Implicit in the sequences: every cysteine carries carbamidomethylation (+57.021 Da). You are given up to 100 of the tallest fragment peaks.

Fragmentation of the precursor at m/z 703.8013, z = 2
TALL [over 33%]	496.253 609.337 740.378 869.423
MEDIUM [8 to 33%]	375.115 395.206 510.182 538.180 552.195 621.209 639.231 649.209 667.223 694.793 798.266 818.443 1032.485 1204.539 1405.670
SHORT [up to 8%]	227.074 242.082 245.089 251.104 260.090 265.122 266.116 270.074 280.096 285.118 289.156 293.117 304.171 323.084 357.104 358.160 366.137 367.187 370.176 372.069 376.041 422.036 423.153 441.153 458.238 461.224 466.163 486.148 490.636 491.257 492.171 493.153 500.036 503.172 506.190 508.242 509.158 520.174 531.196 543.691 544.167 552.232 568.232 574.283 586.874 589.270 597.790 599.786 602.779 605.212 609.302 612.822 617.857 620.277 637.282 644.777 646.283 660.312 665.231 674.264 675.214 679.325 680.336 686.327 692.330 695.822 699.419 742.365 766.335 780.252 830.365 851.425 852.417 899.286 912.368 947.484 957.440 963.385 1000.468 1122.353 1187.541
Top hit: DSGDYEMITGYR (prob. 99%)
Calculated monoisotopic mass: 1405.5820 Da
Error: +4.3 ppm
Bond coverage: 9 of 11
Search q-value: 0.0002
Neutral mass: 1405.588 Da
Order not fixed by the main ion series: G10-R12
Labelled peaks: 395.206: y(3), 496.253: y(4), 609.337: y(5), 740.378: y(6), 869.423: y(7), 1032.485: y(8), 1204.539: y(10), 646.283: y(11)^2, 260.090: b(3), 375.115: b(4), 538.180: b(5), 667.223: b(6), 798.266: b(7), 637.282: y(11)-18^2, 357.104: b(4)-18, 520.174: b(5)-18, 649.209: b(6)-18, 780.252: b(7)-18, 510.182: a(5), 639.231: a(6), 694.793: parent-18^2, 423.153: int(SGDY)
Probable co-eluting peptide: LDEVEDVLTTNR [z=2] - 358.160: b(3), 491.257: y(4), 818.443: y(7), 947.484: y(8)

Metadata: Peptides were produced with trypsin as the protease. What were the spectra measured on? timsTOF Pro.